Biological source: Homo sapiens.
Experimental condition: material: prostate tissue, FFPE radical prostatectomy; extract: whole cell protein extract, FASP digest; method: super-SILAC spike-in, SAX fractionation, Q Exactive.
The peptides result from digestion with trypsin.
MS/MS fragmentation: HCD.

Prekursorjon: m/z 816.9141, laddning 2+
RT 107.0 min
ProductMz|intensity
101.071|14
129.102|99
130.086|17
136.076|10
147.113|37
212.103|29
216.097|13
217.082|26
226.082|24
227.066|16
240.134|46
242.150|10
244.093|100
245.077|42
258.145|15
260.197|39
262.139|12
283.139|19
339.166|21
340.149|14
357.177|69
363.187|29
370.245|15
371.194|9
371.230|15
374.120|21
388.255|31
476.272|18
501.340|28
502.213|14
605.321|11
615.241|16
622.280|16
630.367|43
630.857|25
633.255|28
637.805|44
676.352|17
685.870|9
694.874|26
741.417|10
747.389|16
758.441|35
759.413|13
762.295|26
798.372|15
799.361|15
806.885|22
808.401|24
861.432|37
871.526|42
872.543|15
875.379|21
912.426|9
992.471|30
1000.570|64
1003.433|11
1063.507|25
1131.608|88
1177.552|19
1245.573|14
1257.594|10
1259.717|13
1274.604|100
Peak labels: 147.113 (y1) | 260.197 (y2) | 388.255 (y3) | 501.340 (y4) | 758.441 (y6) | 871.526 (y7) | 1000.570 (y8) | 1131.608 (y9) | 694.874 (y11^2) | 245.077 (b2) | 374.120 (b3) | 502.213 (b4) | 633.255 (b5) | 762.295 (b6) | 875.379 (b7) | 1003.433 (b8) | 1245.573 (b10) | 129.102 (y1-18) | 130.086 (y1-17) | 370.245 (y3-18) | 371.230 (y3-17) | 741.417 (y6-17) | 685.870 (y11-18^2) | 227.066 (b2-18) | 615.241 (b5-18) | 217.082 (a2) | 808.401 (p-17^2) | 240.134 (internal EK-18) | 242.150 (internal IQ) | 258.145 (internal EK) | 371.194 (internal EIQ) | 101.071 (immonium Q)
Sequence: DEEKMEIQEIQLK 50%; alternatively DEEKMELQEIQLK 50%
The sequence fits with Ile and with Leu.